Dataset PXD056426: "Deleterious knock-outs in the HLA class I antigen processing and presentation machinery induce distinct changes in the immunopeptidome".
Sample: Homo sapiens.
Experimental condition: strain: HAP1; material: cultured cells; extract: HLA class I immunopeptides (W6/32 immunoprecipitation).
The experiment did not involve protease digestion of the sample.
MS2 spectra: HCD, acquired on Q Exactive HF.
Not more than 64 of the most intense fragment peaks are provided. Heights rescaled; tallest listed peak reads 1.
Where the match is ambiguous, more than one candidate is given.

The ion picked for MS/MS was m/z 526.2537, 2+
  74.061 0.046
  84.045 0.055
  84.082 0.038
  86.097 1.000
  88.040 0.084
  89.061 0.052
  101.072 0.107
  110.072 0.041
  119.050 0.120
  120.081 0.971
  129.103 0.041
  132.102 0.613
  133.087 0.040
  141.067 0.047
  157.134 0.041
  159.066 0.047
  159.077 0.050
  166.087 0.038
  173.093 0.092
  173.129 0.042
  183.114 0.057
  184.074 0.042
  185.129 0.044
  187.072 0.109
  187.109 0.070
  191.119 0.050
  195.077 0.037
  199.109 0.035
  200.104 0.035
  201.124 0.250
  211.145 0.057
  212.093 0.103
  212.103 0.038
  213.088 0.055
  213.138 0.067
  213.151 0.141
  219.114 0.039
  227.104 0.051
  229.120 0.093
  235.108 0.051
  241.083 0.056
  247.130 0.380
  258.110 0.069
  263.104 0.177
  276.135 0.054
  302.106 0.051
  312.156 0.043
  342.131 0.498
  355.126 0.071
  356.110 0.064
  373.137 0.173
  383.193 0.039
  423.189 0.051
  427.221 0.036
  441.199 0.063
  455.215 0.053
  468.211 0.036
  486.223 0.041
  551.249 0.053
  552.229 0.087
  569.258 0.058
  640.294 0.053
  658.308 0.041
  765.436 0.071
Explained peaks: y1 at 132.102; y2 at 247.130; b2 at 258.110; b3 at 373.137; b4 at 486.223; b6 at 658.308; y2-H2O at 229.120; b2-NH3 at 241.083; b3-H2O at 355.126; b3-NH3 at 356.110; b4-H2O at 468.211; b5-H2O at 569.258; b6-H2O at 640.294; a1 at 101.072; int TA at 173.093; int AF-CO at 191.119; int AF at 219.114; int FD-CO at 235.108; int FD at 263.104; immonium T at 74.061; immonium E-H2O at 84.045; immonium L/I at 86.097; immonium D at 88.040; immonium F at 120.081
Sequence: QEDITAFDL
ID confidence: near certain, 99%
PTMs: none
Theoretical neutral mass: 1050.4870 Da
Precursor error: +5.6 ppm
Intensity explained: 61%
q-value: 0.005
Protein match: Transducin beta-like protein 3 (TBL3, Q12788)
Protein positions: 66-74
Organism: Homo sapiens
Neutral mass: 1050.493 Da
Order taken from the database: Q1-E2, T5-A6